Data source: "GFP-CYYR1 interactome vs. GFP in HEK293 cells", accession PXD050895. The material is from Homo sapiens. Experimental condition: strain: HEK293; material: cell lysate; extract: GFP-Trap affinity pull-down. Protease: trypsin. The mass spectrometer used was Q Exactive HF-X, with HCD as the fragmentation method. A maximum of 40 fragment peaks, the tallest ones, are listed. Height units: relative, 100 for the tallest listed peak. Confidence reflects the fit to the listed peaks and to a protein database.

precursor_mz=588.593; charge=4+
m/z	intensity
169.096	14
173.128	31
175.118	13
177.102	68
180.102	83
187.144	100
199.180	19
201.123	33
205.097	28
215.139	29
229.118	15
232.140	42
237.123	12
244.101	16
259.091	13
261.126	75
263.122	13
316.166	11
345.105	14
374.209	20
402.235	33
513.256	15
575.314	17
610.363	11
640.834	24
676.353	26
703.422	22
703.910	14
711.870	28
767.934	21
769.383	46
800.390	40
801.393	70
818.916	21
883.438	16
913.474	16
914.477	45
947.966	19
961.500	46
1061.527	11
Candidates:
1. LKPAFFLESVDAHLQIGPLKK | 60%
Fragment assignments:
610.363 y11^2
703.422 y13^2
767.934 y14^2
Probably mixed in: IM(+15.99)LPWDPTGK/2 at m/z 587.30, with b2 261.126, b3 374.209, y4 402.235, y7 800.390, y8 913.474